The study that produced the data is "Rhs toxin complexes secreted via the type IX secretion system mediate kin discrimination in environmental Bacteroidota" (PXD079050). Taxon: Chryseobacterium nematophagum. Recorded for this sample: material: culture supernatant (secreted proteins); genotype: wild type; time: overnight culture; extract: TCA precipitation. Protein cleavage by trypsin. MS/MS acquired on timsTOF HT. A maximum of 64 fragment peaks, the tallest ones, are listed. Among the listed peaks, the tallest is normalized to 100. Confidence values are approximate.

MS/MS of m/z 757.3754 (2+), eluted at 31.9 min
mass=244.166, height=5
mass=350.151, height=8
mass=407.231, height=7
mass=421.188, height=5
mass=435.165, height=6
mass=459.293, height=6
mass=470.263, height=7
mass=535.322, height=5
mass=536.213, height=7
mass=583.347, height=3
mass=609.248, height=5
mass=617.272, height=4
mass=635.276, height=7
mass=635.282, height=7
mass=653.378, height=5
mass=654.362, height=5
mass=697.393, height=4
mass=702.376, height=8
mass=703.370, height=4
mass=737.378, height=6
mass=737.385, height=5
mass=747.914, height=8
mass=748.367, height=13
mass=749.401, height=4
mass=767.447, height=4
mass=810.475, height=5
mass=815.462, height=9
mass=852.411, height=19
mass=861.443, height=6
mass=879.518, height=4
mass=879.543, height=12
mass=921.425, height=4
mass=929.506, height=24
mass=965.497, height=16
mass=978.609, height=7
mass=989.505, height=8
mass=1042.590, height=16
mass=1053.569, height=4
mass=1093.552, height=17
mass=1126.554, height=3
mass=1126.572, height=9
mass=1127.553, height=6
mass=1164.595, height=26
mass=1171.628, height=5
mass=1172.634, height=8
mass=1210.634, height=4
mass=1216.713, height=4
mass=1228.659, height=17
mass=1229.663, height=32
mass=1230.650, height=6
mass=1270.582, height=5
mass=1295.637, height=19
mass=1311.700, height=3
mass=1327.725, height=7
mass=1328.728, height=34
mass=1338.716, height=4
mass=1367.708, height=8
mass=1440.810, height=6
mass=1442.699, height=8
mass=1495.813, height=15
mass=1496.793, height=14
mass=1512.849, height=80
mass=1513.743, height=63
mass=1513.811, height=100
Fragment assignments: [(244.166, "y_2"), (407.231, "y_3"), (535.322, "y_4"), (737.385, "y_6"), (852.411, "y_7"), (965.497, "y_8"), (1093.552, "y_9"), (1164.595, "y_10"), (1295.637, "y_11"), (1442.699, "y_12"), (350.151, "b_3"), (421.188, "b_4"), (1270.582, "b_11"), (748.367, "parent-H2O(2+)"), (1513.743, "parent")]
Leading candidate: AFMAQLDSDKYPK 99%
Calculated mass: 1512.7283 Da
Precursor mass error: +5.3 ppm
Intensity explained: 28%
Cleavages seen: 10 of 12
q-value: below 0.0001
Source protein: LysM peptidoglycan-binding domain-containing protein (D1632_07325, A0A3M7LBL0)
Organism: Chryseobacterium nematophagum
Likely co-fragmented peptide: ALVGELNINESKPK [z=2] - y_4 459.293, b_5 470.263, b_6 583.347, b_7 697.393, y_6 702.376, b_8 810.475, y_7 815.462, y_8 929.506, y_9 1042.590, y_10 1171.628, y_11 1228.659, y_12 1327.725, y_13 1440.810